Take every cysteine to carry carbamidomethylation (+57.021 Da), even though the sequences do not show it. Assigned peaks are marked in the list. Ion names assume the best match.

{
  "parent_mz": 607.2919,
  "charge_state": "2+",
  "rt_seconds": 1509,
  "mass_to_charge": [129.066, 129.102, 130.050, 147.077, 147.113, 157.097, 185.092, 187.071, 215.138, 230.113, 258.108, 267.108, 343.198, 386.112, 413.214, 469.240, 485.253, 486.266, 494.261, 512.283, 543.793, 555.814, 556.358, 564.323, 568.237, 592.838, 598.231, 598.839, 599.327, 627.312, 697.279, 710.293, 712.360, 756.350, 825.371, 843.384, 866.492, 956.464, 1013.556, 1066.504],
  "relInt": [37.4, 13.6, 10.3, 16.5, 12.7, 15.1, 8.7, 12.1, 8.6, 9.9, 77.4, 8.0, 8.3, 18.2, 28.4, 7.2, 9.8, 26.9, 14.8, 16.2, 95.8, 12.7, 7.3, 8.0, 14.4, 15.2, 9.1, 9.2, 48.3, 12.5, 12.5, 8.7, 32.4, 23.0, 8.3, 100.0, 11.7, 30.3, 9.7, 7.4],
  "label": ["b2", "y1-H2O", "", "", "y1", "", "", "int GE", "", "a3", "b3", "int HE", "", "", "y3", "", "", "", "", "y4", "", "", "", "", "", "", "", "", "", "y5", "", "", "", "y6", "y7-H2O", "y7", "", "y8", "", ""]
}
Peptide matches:
  AGEISEDVHEK (0.90)
PTMs: none; Formula: C50H80N14O21; Matched intensity: 47%; Protein's organism: Trichoplusia ni; Neutral mass: 1212.569 Da; Order not fixed by the main ion series: A1-G2, H9-E10

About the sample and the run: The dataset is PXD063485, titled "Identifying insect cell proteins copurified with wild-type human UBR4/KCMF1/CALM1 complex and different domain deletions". The analysed material came from Trichoplusia ni. Recorded for this sample: strain: High Five cells; material: purified recombinant human UBR4/KCMF1/CALM1 complex with copurified insect proteins; extract: HisTrap affinity and size-exclusion purification. The peptides result from digestion with trypsin. Instrument = Orbitrap Exploris 480; fragmentation = HCD.